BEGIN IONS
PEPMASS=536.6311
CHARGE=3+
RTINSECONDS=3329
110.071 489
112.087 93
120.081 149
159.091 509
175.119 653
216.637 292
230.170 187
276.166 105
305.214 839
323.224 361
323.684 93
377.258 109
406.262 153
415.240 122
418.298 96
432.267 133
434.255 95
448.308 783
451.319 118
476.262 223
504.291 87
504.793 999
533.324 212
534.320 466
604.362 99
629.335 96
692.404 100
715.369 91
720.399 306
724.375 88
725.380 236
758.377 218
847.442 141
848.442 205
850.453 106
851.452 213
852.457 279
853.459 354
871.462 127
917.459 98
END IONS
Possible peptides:
1. (tmtpro)-TQWIEVDTRR - 0.99
Mods: a TMTpro tag on the N-terminus | Chemical formula: C64[13C]7H115N19[15N]2O21 | Bonds covered: 6 of 9 | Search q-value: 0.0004 | Protein: Adipocyte enhancer-binding protein 1 (AEBP1, Q8IUX7) | Taxon: Homo sapiens | Observed mass: 1606.871 Da | Residues whose order the peaks leave open: I4-E5, V6-D7, T8-R9
Annotation: 112.09 (immonium R-NH3); 159.09 (immonium W); 175.12 (y1); 216.64 (y3++); 305.21 (tag ion); 323.68 (y5++); 406.26 (b1); 415.24 (y3-NH3); 432.27 (y3); 534.32 (b2); 629.34 (y5-NH3); 692.40 (a3); 720.40 (b3); 758.38 (y6-NH3); 871.46 (y7-NH3)

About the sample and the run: The sample was obtained from Homo sapiens. Proteolytic enzyme: trypsin. Run on Orbitrap Exploris 480, fragmented with HCD.